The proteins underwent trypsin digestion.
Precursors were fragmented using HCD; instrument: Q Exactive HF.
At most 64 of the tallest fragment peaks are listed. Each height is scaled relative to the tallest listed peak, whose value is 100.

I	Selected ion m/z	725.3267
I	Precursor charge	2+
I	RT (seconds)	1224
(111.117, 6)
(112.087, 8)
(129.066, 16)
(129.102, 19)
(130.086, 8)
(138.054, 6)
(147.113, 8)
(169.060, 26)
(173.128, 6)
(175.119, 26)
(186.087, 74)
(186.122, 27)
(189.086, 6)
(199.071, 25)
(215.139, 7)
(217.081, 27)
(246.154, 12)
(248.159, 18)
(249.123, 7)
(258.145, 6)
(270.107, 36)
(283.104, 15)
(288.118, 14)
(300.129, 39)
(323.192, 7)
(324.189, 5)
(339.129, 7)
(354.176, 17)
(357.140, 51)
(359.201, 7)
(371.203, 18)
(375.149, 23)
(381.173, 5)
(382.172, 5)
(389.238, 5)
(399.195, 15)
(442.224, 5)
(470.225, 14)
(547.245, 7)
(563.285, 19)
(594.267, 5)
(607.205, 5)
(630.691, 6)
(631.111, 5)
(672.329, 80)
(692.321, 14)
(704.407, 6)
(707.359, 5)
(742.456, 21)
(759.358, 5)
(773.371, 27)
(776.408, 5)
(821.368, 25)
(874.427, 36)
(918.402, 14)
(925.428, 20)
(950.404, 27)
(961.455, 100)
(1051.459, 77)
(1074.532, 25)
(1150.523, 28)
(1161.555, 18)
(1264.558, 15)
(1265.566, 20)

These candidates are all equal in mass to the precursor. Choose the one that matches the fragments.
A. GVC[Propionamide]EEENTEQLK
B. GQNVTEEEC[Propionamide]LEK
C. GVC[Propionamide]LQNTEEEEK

The answer is B.

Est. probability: 99%
Matched peaks: y1 at 147.11, y3 at 389.24, y4 at 563.29, y5 at 692.32, y6 at 821.37, y7 at 950.40, y8 at 1051.46, y9 at 1150.52, y10 at 1264.56, b2 at 186.09, b3 at 300.13, b4 at 399.20, y1-18 at 129.10, y1-17 at 130.09, y2-18 at 258.15, b2-17 at 169.06, b3-17 at 283.10, b4-17 at 382.17, a4 at 371.20, y10+i at 1265.57
Probably co-isolated: DTASLSTTPSESPR, charge 2, m/z 724.85; its peaks: y1 at 175.12, b2 at 217.08, b3 at 288.12, y3 at 359.20, b4 at 375.15, y6 at 672.33, y7 at 773.37, y8 at 874.43, y9 at 961.46, y10 at 1074.53